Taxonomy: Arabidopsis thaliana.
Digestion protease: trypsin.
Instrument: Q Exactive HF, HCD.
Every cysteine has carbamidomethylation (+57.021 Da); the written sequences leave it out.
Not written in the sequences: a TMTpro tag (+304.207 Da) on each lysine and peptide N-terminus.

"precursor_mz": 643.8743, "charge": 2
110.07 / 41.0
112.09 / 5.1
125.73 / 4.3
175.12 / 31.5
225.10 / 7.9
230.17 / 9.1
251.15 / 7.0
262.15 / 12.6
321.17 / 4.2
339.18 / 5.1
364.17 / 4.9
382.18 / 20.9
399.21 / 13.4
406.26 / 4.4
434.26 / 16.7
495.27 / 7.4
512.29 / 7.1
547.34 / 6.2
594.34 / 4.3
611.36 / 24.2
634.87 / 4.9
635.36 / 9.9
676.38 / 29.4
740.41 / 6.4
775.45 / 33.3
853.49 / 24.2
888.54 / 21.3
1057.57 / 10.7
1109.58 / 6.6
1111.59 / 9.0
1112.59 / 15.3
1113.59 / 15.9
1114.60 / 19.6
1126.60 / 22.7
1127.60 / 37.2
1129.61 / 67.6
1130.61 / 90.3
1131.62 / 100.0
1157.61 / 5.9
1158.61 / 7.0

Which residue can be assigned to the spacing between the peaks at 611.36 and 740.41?
The residue matching the gap of 129.05 is glutamate (E), residue mass 129.04.

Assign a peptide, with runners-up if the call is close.
ELEVIHSR, probability 99%

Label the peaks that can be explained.
110.07 → Imm-H
112.09 → Imm-R-NH3
175.12 → y1
225.10 → int(HS)
251.15 → int(IH)
262.15 → y2
382.18 → y3-NH3
399.21 → y3
406.26 → a1
434.26 → b1
495.27 → y4-NH3
512.29 → y4
547.34 → b2
594.34 → y5-NH3
611.36 → y5
634.87 → prec-H2O²⁺
635.36 → prec-NH3²⁺
676.38 → b3
740.41 → y6
775.45 → b4
853.49 → y7
888.54 → b5